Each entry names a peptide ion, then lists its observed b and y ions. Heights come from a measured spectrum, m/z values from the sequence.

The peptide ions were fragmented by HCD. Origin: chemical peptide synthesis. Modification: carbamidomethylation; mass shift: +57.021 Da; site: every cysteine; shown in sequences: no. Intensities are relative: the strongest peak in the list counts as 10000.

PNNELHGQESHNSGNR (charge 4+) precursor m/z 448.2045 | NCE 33
175.119 976 = y1
212.103 3223 = b2
326.146 1311 = b3
342.662 2113 = y6 2+
346.183 2527 = y3
386.178 3213 = y7 2+
408.182 2864 = y11 3+
415.187 1199 = b11 3+
433.215 7671 = y4
445.709 891 = b8 2+
455.188 2213 = b4
526.905 1462 = y14 3+
539.233 828 = b15 3+
543.240 7720 = y10 2+
547.258 10000 = y5
553.747 1541 = b10 2+
564.919 1768 = y15 3+
568.273 1107 = b5
611.769 8101 = y11 2+
668.311 942 = y12 2+
684.317 1669 = y6
732.832 969 = y13 2+
771.349 1476 = y7
900.392 1254 = y8
1085.472 1776 = y10

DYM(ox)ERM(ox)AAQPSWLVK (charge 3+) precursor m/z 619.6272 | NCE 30
147.113 1263 = y1
246.181 707 = y2
279.098 912 = b2
356.142 387 = b5 2+
359.265 610 = y3
365.218 2393 = y6 2+
426.133 537 = b3
429.660 2173 = b6 2+
465.178 2197 = b7 2+
500.697 1416 = b8 2+
545.345 536 = y4
564.726 351 = b9 2+
632.377 815 = y5
651.853 304 = y11 2+
711.277 424 = b5
716.374 1101 = y12 2+
729.429 10000 = y6
789.892 2451 = y13 2+
857.488 1118 = y7
858.312 420 = b6
928.525 409 = y8
929.349 947 = b7
999.562 211 = y9
1000.386 2140 = b8
1128.445 652 = b9

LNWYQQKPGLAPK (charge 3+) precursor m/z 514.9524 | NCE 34
147.113 6504 = y1
228.134 4084 = b2
244.166 10000 = y2
315.203 852 = y3
414.214 1367 = b3
481.248 829 = b7 2+
565.322 4600 = y10 2+
582.361 6074 = y6
650.346 2487 = b11 2+
658.362 4238 = y11 2+
710.456 1409 = y7
715.383 4363 = y12 2+
838.515 1207 = y8
966.573 1107 = y9
1129.636 1312 = y10

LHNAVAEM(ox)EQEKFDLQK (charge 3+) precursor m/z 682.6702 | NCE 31
147.113 4094 = y1
251.150 10000 = b2
365.193 1642 = b3
388.255 854 = y3
503.282 560 = y4
535.299 834 = b5
650.351 992 = y5
656.316 788 = y10 2+
756.356 1949 = y12 2+
805.890 1599 = y13 2+
841.409 2080 = y14 2+
898.430 6284 = y15 2+

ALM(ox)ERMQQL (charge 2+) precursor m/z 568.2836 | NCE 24
132.102 559 = y1
185.128 2336 = b2
260.160 2971 = y2
332.164 720 = b3
388.219 563 = y3
438.707 1643 = b7 2+
461.206 278 = b4
476.223 2495 = y7 2+
502.736 10000 = b8 2+
519.260 420 = y4
532.765 843 = y8 2+
617.308 1142 = b5
675.361 947 = y5
748.348 1896 = b6
804.403 2520 = y6
876.407 7749 = b7
951.439 5249 = y7
1004.465 1475 = b8

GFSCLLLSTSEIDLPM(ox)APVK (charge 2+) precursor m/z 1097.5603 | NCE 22
147.113 240 = y1
205.097 56 = b2
292.129 80 = b3
343.234 2166 = y3
414.271 609 = y4
452.160 233 = b4
561.307 124 = y5
565.244 1206 = b5
658.359 10000 = y6
678.328 3264 = b6
771.443 2151 = y7
791.412 4390 = b7
871.984 96 = y16 2+
878.444 1665 = b8
886.470 3469 = y8
951.999 176 = y17 2+
979.492 596 = b9
995.515 203 = y18 2+
999.554 2194 = y9
1066.524 316 = b10
1128.597 1952 = y10
1195.566 494 = b11
1215.629 3406 = y11
1308.650 971 = b12
1316.677 3323 = y12
1403.709 7500 = y13
1423.677 956 = b13
1516.793 3564 = y14
1536.761 2009 = b14
1629.877 1251 = y15
1633.814 53 = b15
1742.961 234 = y16
1780.850 118 = b16
1851.887 439 = b17

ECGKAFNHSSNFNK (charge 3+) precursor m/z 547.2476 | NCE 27
147.113 2036 = y1
261.156 1243 = y2
290.081 1863 = b2
417.199 2979 = y7 2+
472.706 1210 = b8 2+
474.220 775 = y8 2+
516.222 844 = b9 2+
522.267 767 = y4
547.754 2010 = y9 2+
583.273 4343 = y10 2+
609.299 3684 = y5
616.759 975 = b11 2+
647.320 910 = y11 2+
675.831 10000 = y12 2+
690.294 1154 = b12 2+
693.302 186 = b6
696.331 6650 = y6
747.315 2195 = b13 2+
755.846 1461 = y13 2+
807.345 428 = b7
833.390 968 = y7
947.433 255 = y8